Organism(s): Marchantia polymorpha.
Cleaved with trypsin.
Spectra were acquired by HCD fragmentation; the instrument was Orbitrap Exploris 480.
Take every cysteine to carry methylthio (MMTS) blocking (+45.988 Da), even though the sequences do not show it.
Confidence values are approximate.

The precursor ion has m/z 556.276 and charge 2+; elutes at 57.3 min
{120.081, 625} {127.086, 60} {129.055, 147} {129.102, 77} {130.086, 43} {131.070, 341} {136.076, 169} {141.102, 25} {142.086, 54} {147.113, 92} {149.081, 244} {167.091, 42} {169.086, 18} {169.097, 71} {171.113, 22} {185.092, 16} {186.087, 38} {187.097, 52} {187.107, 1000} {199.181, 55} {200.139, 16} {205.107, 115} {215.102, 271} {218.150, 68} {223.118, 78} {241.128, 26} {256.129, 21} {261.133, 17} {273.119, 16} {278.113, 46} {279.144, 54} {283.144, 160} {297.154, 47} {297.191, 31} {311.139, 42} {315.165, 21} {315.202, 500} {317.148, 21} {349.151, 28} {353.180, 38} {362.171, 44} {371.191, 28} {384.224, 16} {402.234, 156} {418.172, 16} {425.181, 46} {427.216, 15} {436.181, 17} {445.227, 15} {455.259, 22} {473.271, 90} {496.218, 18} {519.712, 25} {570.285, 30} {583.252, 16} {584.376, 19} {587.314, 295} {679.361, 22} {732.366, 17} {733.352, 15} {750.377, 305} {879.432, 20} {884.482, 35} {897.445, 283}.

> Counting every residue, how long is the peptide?
10 residues.

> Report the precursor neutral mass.
1110.537 Da = 2 × (m/z − 1.00728).

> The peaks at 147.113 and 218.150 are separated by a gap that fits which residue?
Here the gap is 71.037, a match for alanine (A) with its residue mass of 71.037.

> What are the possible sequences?
DVFYNASPAK (0.99)

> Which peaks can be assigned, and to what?
y1 +K at 147.113, y2 +A at 218.150, y3 +P at 315.202, y4 +S at 402.234, y5 +A at 473.271, y6 +N at 587.314, y7 +Y at 750.377, y8 +F at 897.445, b2 +DV at 215.102, b3 +F at 362.171, y1-H2O at 129.102, y1-NH3 at 130.086, y2-H2O at 200.139, y3-H2O at 297.191, y4-H2O at 384.224, y5-H2O at 455.259, y6-NH3 at 570.285, y7-H2O at 732.366, y7-NH3 at 733.352, y8-H2O at 879.432, a2 at 187.107, int. PA-CO at 141.102, int. PA at 169.097, int. SP at 185.092, int. NA at 186.087, int. ASP at 256.129, int. NAS at 273.119, int. YN at 278.113, int. FY-CO at 283.144, int. FY at 311.139, int. YNA at 349.151, int. FYN at 425.181, int. YNAS at 436.181, int. FYNA at 496.218, Imm-F at 120.081, Imm-Y at 136.076